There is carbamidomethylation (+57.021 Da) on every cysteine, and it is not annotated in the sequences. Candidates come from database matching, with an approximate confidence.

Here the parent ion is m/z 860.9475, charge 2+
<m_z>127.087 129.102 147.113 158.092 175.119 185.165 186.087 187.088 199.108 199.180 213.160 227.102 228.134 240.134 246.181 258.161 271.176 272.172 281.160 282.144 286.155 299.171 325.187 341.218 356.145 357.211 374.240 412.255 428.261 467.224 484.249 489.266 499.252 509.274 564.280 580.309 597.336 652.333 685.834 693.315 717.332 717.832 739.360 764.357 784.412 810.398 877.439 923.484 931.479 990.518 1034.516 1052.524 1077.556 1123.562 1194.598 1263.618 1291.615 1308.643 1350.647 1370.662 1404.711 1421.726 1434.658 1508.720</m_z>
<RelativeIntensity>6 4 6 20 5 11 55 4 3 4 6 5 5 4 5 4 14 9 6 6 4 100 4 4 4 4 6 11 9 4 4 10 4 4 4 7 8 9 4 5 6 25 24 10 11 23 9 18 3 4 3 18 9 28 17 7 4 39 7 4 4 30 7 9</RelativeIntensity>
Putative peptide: NAIINAAELASYDQVK isolated at M+1
How sure: 90%
PTMs: none; Share of listed intensity explained: 69%; Bond coverage: 14 of 15; Measured neutral mass: 1719.880 Da (M+1 peak); Order not fixed by the main ion series: N1-A2
Labelled peaks: y1-H2O (129.102), y1 (147.113), a2 (158.092), b2 (186.087), int. IN (228.134), y2 (246.181), a3 (271.176), b3-H2O (281.160), b3-NH3 (282.144), b3 (299.171), int. IIN (341.218), y3-NH3 (357.211), y3 (374.240), b4 (412.255), y4 (489.266), b5-NH3 (509.274), b6-NH3 (580.309), b6 (597.336), y5 (652.333), y6 (739.360), y7 (810.398), y8 (923.484), y9-H2O (1034.516), y9 (1052.524), y10 (1123.562), y11 (1194.598), y12-NH3 (1291.615), y12 (1308.643), y13-NH3 (1404.711), y13 (1421.726)
Likely interfering peptide: LVGTSGESLLAEYEPR (2+), giving y1 (175.119), b2 (213.160), y2 (272.172), y4 (564.280), y5 (693.315), y6 (764.357), y7 (877.439), y8 (990.518), y9 (1077.556), y11 (1263.618), y12 (1350.647), y14 (1508.720)

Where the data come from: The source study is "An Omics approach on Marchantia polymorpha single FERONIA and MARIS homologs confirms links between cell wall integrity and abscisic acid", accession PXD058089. Material from Marchantia polymorpha was analysed. Sample conditions: run type: fraction series; material: thallus with rhizoids; pooled conditions: Tak-1, Tak-2, Mpfer-1, Mpmri-1; extract: strong cation exchange fractionation; fraction: SCX fraction 7. Cleavage enzyme: trypsin. Fragmentation: HCD; instrument: Q Exactive Plus.